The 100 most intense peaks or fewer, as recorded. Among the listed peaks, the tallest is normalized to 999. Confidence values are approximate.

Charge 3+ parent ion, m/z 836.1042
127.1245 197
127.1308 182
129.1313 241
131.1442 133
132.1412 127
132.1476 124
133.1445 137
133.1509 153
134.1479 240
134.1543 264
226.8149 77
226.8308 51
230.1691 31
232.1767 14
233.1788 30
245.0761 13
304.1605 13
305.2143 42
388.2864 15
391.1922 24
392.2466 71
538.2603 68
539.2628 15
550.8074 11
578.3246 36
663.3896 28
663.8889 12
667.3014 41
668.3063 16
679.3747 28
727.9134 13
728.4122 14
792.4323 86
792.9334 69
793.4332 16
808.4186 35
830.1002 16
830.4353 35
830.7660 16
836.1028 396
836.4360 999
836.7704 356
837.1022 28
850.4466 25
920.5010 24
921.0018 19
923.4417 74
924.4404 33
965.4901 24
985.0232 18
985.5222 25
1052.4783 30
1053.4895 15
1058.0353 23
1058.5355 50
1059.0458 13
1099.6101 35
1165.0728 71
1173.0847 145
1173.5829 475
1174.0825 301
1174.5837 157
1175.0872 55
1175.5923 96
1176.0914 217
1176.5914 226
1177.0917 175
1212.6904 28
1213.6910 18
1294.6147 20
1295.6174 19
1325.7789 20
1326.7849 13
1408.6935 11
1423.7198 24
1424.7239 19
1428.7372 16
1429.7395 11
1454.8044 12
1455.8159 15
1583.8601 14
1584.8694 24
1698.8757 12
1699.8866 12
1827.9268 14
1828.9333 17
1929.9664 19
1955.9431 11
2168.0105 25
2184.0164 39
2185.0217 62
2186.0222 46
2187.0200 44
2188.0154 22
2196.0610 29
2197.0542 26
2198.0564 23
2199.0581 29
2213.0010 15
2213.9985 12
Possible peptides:
  [TMTpro]-SWTEDEELLK[TMTpro]EFSER: almost certain, 99%
PTMs: a TMTpro tag on the N-terminus and a TMTpro tag on K10; Formula: C99[13C]14H174N22[15N]4O37; Precursor mass error: +0.9 ppm; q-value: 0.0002; Taxon: Bdellovibrio bacteriovorus; Neutral mass: 2505.291 Da
Peak assignments: tag reporter 127.1245, tag reporter 127.1308, tag reporter 129.1313, tag reporter 131.1442, tag reporter 132.1412, tag reporter 132.1476, tag reporter 133.1445, tag reporter 133.1509, tag reporter 134.1479, tag reporter 134.1543, y_2 304.1605, tag ion 305.2143, y_3 391.1922, b_1 392.2466, y_4 538.2603, y_4 isotope 539.2628, b_2 578.3246, y_8^2 663.3896, y_8^2 isotope 663.8889, y_5 667.3014, y_5 isotope 668.3063, b_3 679.3747, y_9^2 727.9134, y_9^2 isotope 728.4122, y_10^2 792.4323, y_10^2 isotope 792.9334, y_10^2 2nd isotope 793.4332, b_4 808.4186, p-H2O^3 830.1002, p-NH3^3 830.4353, p-NH3^3 isotope 830.7660, p^3 836.1028, p^3 isotope 836.4360, p^3 2nd isotope 836.7704, p^3 3rd isotope 837.1022, b_10^2 920.5010, b_10^2 isotope 921.0018, b_5 923.4417, b_5 isotope 924.4404, b_11^2 985.0232, b_11^2 isotope 985.5222, b_6 1052.4783, b_6 isotope 1053.4895, y_14^2 1058.0353, y_14^2 isotope 1058.5355, y_14^2 2nd isotope 1059.0458, y_6 1099.6101, y_7 1212.6904, y_7 isotope 1213.6910, b_8 1294.6147, b_8 isotope 1295.6174, y_8 1325.7789, y_8 isotope 1326.7849, y_9 1454.8044, y_9 isotope 1455.8159, y_10 1583.8601, y_10 isotope 1584.8694, y_11 1698.8757, y_11 isotope 1699.8866, y_12 1827.9268, y_12 isotope 1828.9333

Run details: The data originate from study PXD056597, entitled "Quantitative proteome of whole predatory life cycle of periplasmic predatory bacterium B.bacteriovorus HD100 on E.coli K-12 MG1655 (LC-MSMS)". Taxon: Bdellovibrio bacteriovorus HD100. Recorded for this sample: strain: HD100 and K-12 MG1655; material: cell pellet; genotype: wild type; medium: Ca/HEPES buffer. Digested with trypsin. Acquisition instrument: Orbitrap Fusion Lumos.